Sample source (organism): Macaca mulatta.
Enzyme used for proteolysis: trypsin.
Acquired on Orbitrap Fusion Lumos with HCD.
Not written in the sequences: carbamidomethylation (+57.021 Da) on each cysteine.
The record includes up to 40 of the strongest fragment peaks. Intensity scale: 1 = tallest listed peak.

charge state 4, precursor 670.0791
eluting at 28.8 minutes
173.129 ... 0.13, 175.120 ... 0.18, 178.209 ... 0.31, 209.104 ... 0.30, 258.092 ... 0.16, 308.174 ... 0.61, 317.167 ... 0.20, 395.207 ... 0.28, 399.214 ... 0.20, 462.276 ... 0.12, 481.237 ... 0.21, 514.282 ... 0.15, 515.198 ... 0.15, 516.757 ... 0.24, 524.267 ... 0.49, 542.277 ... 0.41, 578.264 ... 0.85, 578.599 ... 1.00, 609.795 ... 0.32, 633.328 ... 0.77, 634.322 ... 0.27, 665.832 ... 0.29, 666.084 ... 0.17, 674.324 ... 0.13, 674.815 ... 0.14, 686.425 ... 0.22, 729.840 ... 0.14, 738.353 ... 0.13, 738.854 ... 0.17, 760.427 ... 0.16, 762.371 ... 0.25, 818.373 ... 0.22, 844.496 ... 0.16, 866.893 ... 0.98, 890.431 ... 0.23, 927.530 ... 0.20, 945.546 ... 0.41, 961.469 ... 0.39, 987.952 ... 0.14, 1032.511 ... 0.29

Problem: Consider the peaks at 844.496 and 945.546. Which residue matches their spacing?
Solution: A difference of 101.050 is observed; it matches threonine (T), residue mass 101.048.

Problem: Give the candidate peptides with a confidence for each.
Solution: {"GKKATTVTGTPCQEWAAQEPHSHR": "very strong, 99%"}

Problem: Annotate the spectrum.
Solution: 175.120 = y1; 258.092 = PC internal; 317.167 = y5 2+; 399.214 = y3; 481.237 = y8 2+; 515.198 = PCQE internal; 516.757 = y9 2+; 578.264 = y14 3+; 578.599 = y14 3+ 13C; 609.795 = y10 2+; 633.328 = y5; 665.832 = parent-NH3 4+; 666.084 = parent-NH3 4+ 13C; 674.324 = y11 2+; 686.425 = b7; 729.840 = y12-NH3 2+; 738.353 = y12 2+; 738.854 = y12 2+ 13C; 762.371 = y6; 818.373 = y13 2+; 844.496 = b9; 866.893 = y14 2+; 890.431 = y7; 927.530 = b10-H2O; 945.546 = b10; 961.469 = y8; 1032.511 = y9

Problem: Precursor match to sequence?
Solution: Error +1.7 ppm vs. calculated m/z 670.0779.

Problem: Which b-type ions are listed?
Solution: b7, b9 and b10.

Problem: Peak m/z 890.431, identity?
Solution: m/z 890.431 is y7: the last 7 residues (QEPHSHR), charge 1+.